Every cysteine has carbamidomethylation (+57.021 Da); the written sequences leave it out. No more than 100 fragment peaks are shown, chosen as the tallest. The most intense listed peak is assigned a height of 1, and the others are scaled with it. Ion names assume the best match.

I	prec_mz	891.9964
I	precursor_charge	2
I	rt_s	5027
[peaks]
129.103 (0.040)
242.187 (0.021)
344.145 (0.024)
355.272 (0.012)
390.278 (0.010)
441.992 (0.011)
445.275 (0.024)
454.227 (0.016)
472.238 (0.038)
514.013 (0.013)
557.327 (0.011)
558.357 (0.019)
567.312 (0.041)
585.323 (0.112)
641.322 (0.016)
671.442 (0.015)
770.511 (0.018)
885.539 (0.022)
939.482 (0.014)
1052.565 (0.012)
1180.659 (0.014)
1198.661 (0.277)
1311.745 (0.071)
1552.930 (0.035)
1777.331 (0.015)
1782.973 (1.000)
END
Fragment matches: y4 445.28, y5 +L 558.36, y6 +L 671.44, y7 +V 770.51, y8 +D 885.54, y11 +PTD 1198.66, y12 +L 1311.75, y14 +LK 1552.93, b3 +DDL 344.15, b4 +K 472.24, b5 +L 585.32, y1-H2O 129.10, y2-H2O 242.19, y11-H2O 1180.66, b4-H2O 454.23, b5-H2O 567.31, a5 557.33, prec 1782.97
Leading candidate: DDLKLPTDDVLLGQIK
Reliability: very high, 99%
Other contenders: none
Modified residues: none
Bond coverage: 9 of 15
Measured neutral mass: 1781.978 Da

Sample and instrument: Recorded for this sample: organism: Hordeum vulgare; material: seed embryo; extract: phosphopeptide enrichment (HAMMOC). Proteolysis was carried out with trypsin. The data come from TripleTOF 5600.